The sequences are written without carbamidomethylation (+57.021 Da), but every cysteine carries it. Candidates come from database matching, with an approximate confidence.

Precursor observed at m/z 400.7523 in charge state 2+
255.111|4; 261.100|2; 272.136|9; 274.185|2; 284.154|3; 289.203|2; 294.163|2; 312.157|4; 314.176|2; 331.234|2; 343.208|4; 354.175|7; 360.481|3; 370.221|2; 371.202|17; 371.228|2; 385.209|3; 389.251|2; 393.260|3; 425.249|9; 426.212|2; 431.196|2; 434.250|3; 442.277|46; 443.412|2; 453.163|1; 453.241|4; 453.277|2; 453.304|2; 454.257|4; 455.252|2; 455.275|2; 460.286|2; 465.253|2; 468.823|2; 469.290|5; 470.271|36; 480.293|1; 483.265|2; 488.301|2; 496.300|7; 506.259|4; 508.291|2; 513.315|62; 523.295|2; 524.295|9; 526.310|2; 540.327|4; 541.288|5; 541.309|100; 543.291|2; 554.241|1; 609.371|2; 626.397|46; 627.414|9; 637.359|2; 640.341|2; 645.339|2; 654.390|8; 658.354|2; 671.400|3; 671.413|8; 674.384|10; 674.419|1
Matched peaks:
331.234 y3 +AIK
272.136 b2 +RD
371.202 b3 +V
470.271 b4 +V
541.309 b5 +A
654.390 b6 +I
626.397 y6-H2O
255.111 b2-NH3
354.175 b3-NH3
453.241 b4-NH3
523.295 b5-H2O
637.359 b6-NH3
343.208 a3
442.277 a4
513.315 a5
385.209 int. DVVA
Putative peptide: RDVVAIK
Confidence in the match: 0.90
Also possible: none
Mods: none | Molecular formula: C35H65N11O10 | Calculated monoisotopic mass: 799.4916 Da | Precursor error: -1.9 ppm | Matched intensity: 70% | Bond coverage: 5 of 6 | Observed mass: 799.490 Da

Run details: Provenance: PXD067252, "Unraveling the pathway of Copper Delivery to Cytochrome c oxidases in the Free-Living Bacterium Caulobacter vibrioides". The sample was taken from Caulobacter vibrioides NA1000. Recorded for this sample: strain: NA1000; material: whole cells. Cleavage enzyme: trypsin. Instrument | timsTOF Pro.